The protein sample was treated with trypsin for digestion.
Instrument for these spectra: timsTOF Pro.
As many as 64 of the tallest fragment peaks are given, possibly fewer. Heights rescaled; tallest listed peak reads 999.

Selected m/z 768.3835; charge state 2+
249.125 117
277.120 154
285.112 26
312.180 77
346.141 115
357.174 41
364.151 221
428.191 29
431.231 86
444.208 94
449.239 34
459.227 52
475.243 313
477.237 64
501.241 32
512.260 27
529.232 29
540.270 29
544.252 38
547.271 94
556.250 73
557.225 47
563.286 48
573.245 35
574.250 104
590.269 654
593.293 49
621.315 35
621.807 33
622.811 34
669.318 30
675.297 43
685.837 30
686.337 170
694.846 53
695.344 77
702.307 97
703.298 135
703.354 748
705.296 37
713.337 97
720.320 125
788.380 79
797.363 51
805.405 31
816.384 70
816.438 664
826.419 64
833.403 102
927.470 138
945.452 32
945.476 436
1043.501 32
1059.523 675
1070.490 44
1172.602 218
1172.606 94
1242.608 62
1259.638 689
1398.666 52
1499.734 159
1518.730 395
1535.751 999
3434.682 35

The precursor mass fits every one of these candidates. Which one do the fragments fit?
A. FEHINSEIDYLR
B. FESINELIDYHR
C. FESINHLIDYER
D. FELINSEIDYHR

FESINELIDYHR, listed as B.

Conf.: very high
Fragment annotation:
249.125,a2
277.120,b2
312.180,y2
346.141,b3-18
364.151,b3
444.208,internal ESIN
449.239,a4
459.227,b4-18
475.243,y3
477.237,b4
573.245,y4-17
574.250,b5-17
590.269,y4
621.315,y10-18^2+
621.807,y10-17^2+
685.837,y11-18^2+
686.337,y5-17
694.846,y11^2+
695.344,y11^2+ iso1
702.307,b6-18
703.298,b6-17
703.354,y5
720.320,b6
805.405,a7
816.384,b7-17
816.438,y6
833.403,b7
927.470,y7-18
945.476,y7
1043.501,b9-18
1059.523,y8
1172.606,y9
1242.608,y10-17
1259.638,y10
1535.751,p